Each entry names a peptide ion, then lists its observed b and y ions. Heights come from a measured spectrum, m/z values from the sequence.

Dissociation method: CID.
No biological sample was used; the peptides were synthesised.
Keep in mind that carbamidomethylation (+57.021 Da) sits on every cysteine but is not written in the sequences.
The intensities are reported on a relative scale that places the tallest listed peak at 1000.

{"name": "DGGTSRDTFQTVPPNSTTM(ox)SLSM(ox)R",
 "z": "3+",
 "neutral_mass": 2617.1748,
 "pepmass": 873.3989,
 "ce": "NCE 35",
 "x": [533.233, 583.757, 633.291, 677.310, 726.845, 790.333, 830.882, 841.398, 937.401, 965.456, 1022.969, 1065.460, 1105.505, 1149.021, 1166.507, 1256.561, 1265.576, 1353.614],
 "RelativeIntensity": [10, 50, 80, 1000, 10, 20, 10, 30, 30, 10, 10, 20, 20, 20, 10, 20, 360, 360],
 "label": ["b10²⁺", "b11²⁺", "b12²⁺", "y12²⁺", "y13²⁺", "b8", "b16²⁺", "y15²⁺", "b9", "y17²⁺", "y18²⁺", "b10", "b21²⁺", "b22²⁺", "b11", "y11", "b12", "y12"]}

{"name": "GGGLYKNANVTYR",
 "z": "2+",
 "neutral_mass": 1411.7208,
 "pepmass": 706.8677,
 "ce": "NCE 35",
 "x": [285.156, 288.661, 419.214, 438.222, 439.230, 448.219, 483.262, 487.756, 538.298, 564.793, 576.314, 619.812, 621.336, 649.846, 652.341, 678.357, 690.357, 723.378, 837.421, 875.437, 965.516, 974.505, 1128.580, 1238.616],
 "RelativeIntensity": [62, 38, 25, 12, 188, 112, 100, 1000, 88, 438, 12, 25, 112, 162, 88, 100, 312, 350, 850, 38, 500, 62, 188, 25],
 "label": ["b4", "b6²⁺", "y7²⁺", "b9²⁺", "y3", "b5", "y8²⁺", "b10²⁺", "y4", "y9²⁺", "b6", "b12²⁺", "y10²⁺", "y11²⁺", "y5", "y12²⁺", "b7", "y6", "y7", "b9", "y8", "b10", "y9", "b12"]}

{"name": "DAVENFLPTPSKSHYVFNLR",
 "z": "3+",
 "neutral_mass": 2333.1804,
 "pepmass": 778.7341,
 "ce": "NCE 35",
 "x": [286.140, 402.246, 415.182, 474.756, 529.225, 549.314, 625.836, 648.383, 650.333, 674.362, 676.294, 724.886, 762.378, 773.412, 789.378, 811.446, 829.954, 843.910, 893.444, 903.489, 948.505, 960.510, 1025.031, 1035.537, 1074.565, 1347.717],
 "RelativeIntensity": [68, 27, 54, 27, 27, 95, 14, 149, 27, 378, 230, 81, 81, 14, 54, 189, 1000, 108, 41, 541, 41, 743, 878, 95, 81, 27],
 "label": ["b3", "y3", "b4", "y7²⁺", "b5", "y4", "y10²⁺", "y5", "b12²⁺", "y11²⁺", "b6", "y12²⁺", "b14²⁺", "y13²⁺", "b7", "y6", "y14²⁺", "b15²⁺", "b16²⁺", "y15²⁺", "y7", "y16²⁺", "y17²⁺", "y8", "y18²⁺", "y11"]}

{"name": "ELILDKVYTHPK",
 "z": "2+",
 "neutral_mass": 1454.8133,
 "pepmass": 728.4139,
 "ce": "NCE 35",
 "x": [243.134, 244.166, 356.218, 381.224, 436.753, 469.302, 482.272, 494.267, 538.305, 550.809, 584.329, 607.351, 645.336, 655.361, 663.893, 712.424, 744.404, 811.492, 872.499, 974.556, 987.526, 1075.603, 1100.610, 1212.662, 1213.694],
 "RelativeIntensity": [281, 573, 250, 146, 83, 73, 198, 73, 10, 469, 198, 948, 844, 125, 583, 115, 771, 333, 792, 156, 896, 135, 667, 1000, 844],
 "label": ["b2", "y2", "b3", "y3", "y7²⁺", "b4", "y4", "y8²⁺", "b9²⁺", "y9²⁺", "b5", "y10²⁺", "y5", "b11²⁺", "y11²⁺", "b6", "y6", "b7", "y7", "b8", "y8", "b9", "y9", "b10", "y10"]}

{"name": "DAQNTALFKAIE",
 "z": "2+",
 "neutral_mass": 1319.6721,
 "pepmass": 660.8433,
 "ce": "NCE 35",
 "x": [261.145, 315.130, 332.182, 429.173, 460.277, 495.256, 530.221, 530.775, 567.811, 587.317, 601.258, 603.330, 607.345, 714.342, 720.429, 791.466, 861.410, 892.514, 989.505, 1006.557, 1060.542, 1173.626],
 "RelativeIntensity": [120, 20, 40, 20, 320, 60, 90, 580, 100, 1000, 100, 10, 210, 110, 170, 140, 220, 30, 90, 50, 640, 290],
 "label": ["y2", "b3", "y3", "b4", "y4", "b9²⁺", "b5", "b10²⁺", "y10²⁺", "b11²⁺", "b6", "y11²⁺", "y5", "b7", "y6", "y7", "b8", "y8", "b9", "y9", "b10", "b11"]}

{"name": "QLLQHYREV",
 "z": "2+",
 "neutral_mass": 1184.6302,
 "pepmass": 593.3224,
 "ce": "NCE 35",
 "x": [242.150, 247.129, 283.650, 310.679, 352.180, 355.234, 403.230, 416.209, 470.262, 472.751, 483.293, 529.293, 534.783, 566.293, 620.352, 703.352, 783.415, 831.411, 944.495],
 "RelativeIntensity": [232, 36, 89, 54, 71, 303, 322, 143, 268, 464, 107, 500, 1000, 875, 89, 839, 107, 428, 375],
 "label": ["b2", "y2", "y4²⁺", "b5²⁺", "y5²⁺", "b3", "y3", "y6²⁺", "b7²⁺", "y7²⁺", "b4", "y8²⁺", "b8²⁺", "y4", "b5", "y5", "b6", "y6", "y7"]}

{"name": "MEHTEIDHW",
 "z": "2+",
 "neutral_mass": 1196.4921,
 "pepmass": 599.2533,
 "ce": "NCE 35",
 "x": [205.097, 250.102, 261.090, 285.637, 314.623, 342.156, 350.158, 371.165, 398.149, 400.682, 428.679, 457.183, 469.212, 497.208, 499.197, 533.733, 570.267, 628.240, 699.310, 741.324, 800.357, 856.351, 937.416, 993.409, 1066.459],
 "RelativeIntensity": [180, 20, 30, 30, 10, 160, 20, 60, 170, 60, 20, 80, 1000, 740, 130, 140, 190, 120, 130, 110, 330, 190, 130, 280, 20],
 "label": ["y1", "b4²⁺", "b2", "y4²⁺", "b5²⁺", "y2", "y5²⁺", "b6²⁺", "b3", "y6²⁺", "b7²⁺", "y3", "y7²⁺", "b8²⁺", "b4", "y8²⁺", "y4", "b5", "y5", "b6", "y6", "b7", "y7", "b8", "y8"]}

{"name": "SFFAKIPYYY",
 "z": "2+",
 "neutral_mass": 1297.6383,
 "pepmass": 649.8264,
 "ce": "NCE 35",
 "x": [235.108, 345.145, 347.700, 382.176, 423.723, 453.213, 477.758, 508.208, 532.776, 559.289, 581.308, 605.261, 606.310, 694.392, 718.345, 791.445, 846.440, 917.477, 954.508, 1064.545, 1117.572],
 "RelativeIntensity": [96, 145, 12, 96, 133, 108, 36, 36, 217, 1000, 133, 675, 217, 458, 96, 24, 133, 157, 217, 398, 265],
 "label": ["b2", "y2", "b6²⁺", "b3", "y6²⁺", "b4", "b8²⁺", "y3", "y8²⁺", "b9²⁺", "b5", "y4", "y9²⁺", "b6", "y5", "b7", "y6", "y7", "b8", "y8", "b9"]}

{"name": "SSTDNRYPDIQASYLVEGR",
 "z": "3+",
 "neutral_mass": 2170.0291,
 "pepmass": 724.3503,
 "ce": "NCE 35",
 "x": [230.629, 232.140, 331.149, 361.183, 368.703, 391.146, 412.680, 460.251, 461.207, 505.189, 511.767, 518.720, 568.309, 573.336, 575.262, 625.822, 639.291, 661.290, 674.349, 718.326, 736.399, 755.880, 799.858, 823.431, 824.353, 833.931, 856.400, 890.952, 894.468, 905.934, 921.406, 948.466, 970.455, 998.966, 1022.527, 1036.433, 1042.506, 1135.611, 1149.517, 1250.638, 1277.576, 1347.690, 1348.613, 1435.645],
 "RelativeIntensity": [10, 90, 10, 340, 10, 40, 20, 790, 160, 30, 100, 100, 80, 680, 260, 80, 580, 240, 1000, 70, 430, 80, 350, 780, 670, 60, 590, 120, 720, 320, 20, 140, 340, 200, 260, 150, 20, 20, 180, 10, 30, 10, 20, 10],
 "label": ["y4²⁺", "y2", "b6²⁺", "y3", "y6²⁺", "b4", "b7²⁺", "y4", "b8²⁺", "b5", "y9²⁺", "b9²⁺", "y10²⁺", "y5", "b10²⁺", "y11²⁺", "b11²⁺", "b6", "y12²⁺", "b13²⁺", "y6", "y13²⁺", "b14²⁺", "y7", "b7", "y14²⁺", "b15²⁺", "y15²⁺", "y8", "b16²⁺", "b8", "y16²⁺", "b17²⁺", "b18²⁺", "y9", "b9", "y18²⁺", "y10", "b10", "y11", "b11", "y12", "b12", "b13"]}

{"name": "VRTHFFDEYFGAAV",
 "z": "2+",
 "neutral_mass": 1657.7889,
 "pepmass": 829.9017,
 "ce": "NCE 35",
 "x": [452.227, 464.250, 494.283, 516.749, 598.280, 627.314, 641.352, 671.814, 700.325, 735.844, 756.356, 771.362, 780.367, 788.420, 903.447, 1018.452, 1032.490, 1195.553, 1342.621],
 "RelativeIntensity": [10, 20, 10, 10, 50, 20, 50, 70, 150, 720, 20, 1000, 30, 30, 40, 10, 40, 60, 40],
 "label": ["b7²⁺", "y5", "b4", "b8²⁺", "b9²⁺", "y6", "b5", "b10²⁺", "b11²⁺", "b12²⁺", "y7", "b13²⁺", "y13²⁺", "b6", "b7", "y9", "b8", "b9", "b10"]}

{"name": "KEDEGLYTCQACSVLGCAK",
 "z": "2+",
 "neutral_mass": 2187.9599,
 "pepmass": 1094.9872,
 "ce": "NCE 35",
 "x": [373.172, 378.181, 435.202, 502.214, 548.286, 559.236, 612.764, 627.275, 647.354, 648.282, 672.320, 734.387, 759.331, 771.814, 815.873, 821.348, 835.383, 877.890, 894.417, 906.401, 908.905, 936.431, 965.454, 966.418, 986.416, 1021.934, 1030.940, 1224.520, 1253.544, 1295.557, 1354.591, 1455.588, 1517.655, 1542.620, 1630.739, 1641.688, 1687.760, 1754.772, 1811.794, 1816.803, 1931.830, 1971.824],
 "RelativeIntensity": [90, 50, 300, 50, 310, 30, 10, 20, 90, 30, 210, 190, 20, 20, 10, 10, 330, 50, 310, 20, 40, 170, 350, 110, 10, 30, 190, 150, 540, 160, 1000, 130, 810, 30, 120, 240, 360, 310, 80, 240, 60, 30],
 "label": ["b3", "y3", "y4", "b4", "y5", "b5", "b10²⁺", "y11²⁺", "y6", "b11²⁺", "b6", "y7", "y13²⁺", "b13²⁺", "y14²⁺", "b14²⁺", "b7", "b15²⁺", "y8", "b16²⁺", "y16²⁺", "b8", "y9", "y17²⁺", "b17²⁺", "b18²⁺", "y18²⁺", "b10", "y11", "b11", "y12", "b12", "y13", "b13", "y14", "b14", "y15", "b15", "b16", "y16", "y17", "b17"]}

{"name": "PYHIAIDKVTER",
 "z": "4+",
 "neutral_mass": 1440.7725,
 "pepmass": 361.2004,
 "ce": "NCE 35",
 "x": [287.499, 304.162, 380.213, 398.182, 405.209, 423.228, 430.745, 448.914, 466.264, 469.758, 504.278, 511.266, 522.806, 582.303, 591.336, 632.373, 695.388, 747.400, 810.414],
 "RelativeIntensity": [10, 90, 20, 530, 660, 10, 730, 550, 1000, 70, 180, 110, 180, 70, 20, 40, 40, 50, 30],
 "label": ["y7³⁺", "y2", "b10³⁺", "b3", "y3", "b11³⁺", "y7²⁺", "y11³⁺", "y8²⁺", "b8²⁺", "y4", "b4", "y9²⁺", "b5", "y10²⁺", "y5", "b6", "y6", "b7"]}

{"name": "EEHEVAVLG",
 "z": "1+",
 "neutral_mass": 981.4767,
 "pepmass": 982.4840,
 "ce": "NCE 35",
 "x": [525.194, 624.262, 695.299, 724.399, 794.368, 907.452],
 "RelativeIntensity": [30, 90, 190, 30, 700, 1000],
 "label": ["b4", "b5", "b6", "y7", "b7", "b8"]}